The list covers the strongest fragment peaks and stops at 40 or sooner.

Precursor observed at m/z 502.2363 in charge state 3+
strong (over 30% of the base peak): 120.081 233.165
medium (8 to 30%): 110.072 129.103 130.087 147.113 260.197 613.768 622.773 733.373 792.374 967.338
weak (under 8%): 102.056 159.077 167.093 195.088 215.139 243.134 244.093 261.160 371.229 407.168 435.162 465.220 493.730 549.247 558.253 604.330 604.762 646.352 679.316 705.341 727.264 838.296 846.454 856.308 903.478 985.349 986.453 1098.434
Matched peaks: imm. F at 120.08, a2 at 233.17, y1 at 147.11, y1-H2O at 129.10, y2 at 260.20, y11-H2O++ at 613.77, y7 at 792.37, y1-NH3 at 130.09, imm. H at 110.07, y11++ at 622.77, imm. E at 102.06, y8++ at 465.22, y9++ at 493.73, b2 at 261.16, int IE-CO at 215.14, y12++ at 679.32, int IE at 243.13, y10++ at 558.25, y6 at 705.34, int GH at 195.09, y9 at 986.45, y3-H2O at 371.23, int GH-CO at 167.09, y10-H2O++ at 549.25
Candidate peptides:
1. FIEEGHSNSDEIK, probability 99%
Modified residues: none | Molecular formula: C64H97N17O25 | Theoretical neutral mass: 1503.6842 Da | Explained intensity: 81% | Backbone bonds with an ion: 9 of 12 | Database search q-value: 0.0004 | Protein: Spectrin alpha chain, non-erythrocytic 1-like (LOC116308157, A0A6P8J9G7) | Order taken from the database: N8-E11

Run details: The origin of the sample is Actinia fragacea. Sample conditions: extract: SDT buffer protein extract, trypsin digest. Proteolytic enzyme: trypsin. Acquired on Q Exactive HF with HCD.